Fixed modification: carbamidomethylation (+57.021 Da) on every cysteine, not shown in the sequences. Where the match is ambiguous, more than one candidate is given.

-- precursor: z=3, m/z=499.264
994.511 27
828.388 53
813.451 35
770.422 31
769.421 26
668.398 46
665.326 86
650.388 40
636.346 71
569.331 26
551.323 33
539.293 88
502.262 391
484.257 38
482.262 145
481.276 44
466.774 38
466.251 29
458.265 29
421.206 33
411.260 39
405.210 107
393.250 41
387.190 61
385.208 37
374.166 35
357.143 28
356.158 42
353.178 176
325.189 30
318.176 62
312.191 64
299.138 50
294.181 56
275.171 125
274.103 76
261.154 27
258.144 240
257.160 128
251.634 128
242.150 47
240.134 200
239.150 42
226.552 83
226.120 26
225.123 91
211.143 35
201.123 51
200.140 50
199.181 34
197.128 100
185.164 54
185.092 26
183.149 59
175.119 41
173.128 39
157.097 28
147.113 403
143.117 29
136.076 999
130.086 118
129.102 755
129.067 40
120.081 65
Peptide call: EKPLTVYYPSGNK
Estimated confidence: confident, 99%
Modified residues: none
Elemental formula: C69H106N16O21
Calculated monoisotopic mass: 1494.7718 Da
Share of listed intensity explained: 68%
Backbone bonds with an ion: 9 of 12
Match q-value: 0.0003
Source protein: Metal-dependent hydrolase, beta-lactamase superfamily III (Ferpe_1433, H9UDB1)
Residues: 72-84
Neutral mass: 1494.770 Da
Peaks accounted for: 129.102 y1-H2O; 130.086 y1-NH3; 136.076 Imm-Y; 147.113 y1; 157.097 PS-CO internal; 173.128 TV-CO internal; 183.149 PL-CO internal; 185.092 PS internal; 201.123 TV internal; 211.143 PL internal; 240.134 b2-H2O; 251.634 y5^2; 258.144 b2; 261.154 y2; 294.181 PLT-H2O internal; 312.191 PLT internal; 318.176 y3; 356.158 PSGN internal; 405.210 y4; 411.260 PLTV internal; 484.257 y5-H2O; 502.262 y5; 551.323 b5-H2O; 569.331 b5; 650.388 b6-H2O; 665.326 y6; 668.398 b6; 813.451 b7-H2O; 828.388 y7; 994.511 b8

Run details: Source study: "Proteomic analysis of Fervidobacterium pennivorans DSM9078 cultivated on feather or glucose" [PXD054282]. This sample is of Fervidobacterium pennivorans DSM 9078 origin. Conditions of this sample: strain: DSM 9078; genome: CP003260. The digest was prepared with trypsin. The instrument in this experiment was Orbitrap Exploris 480.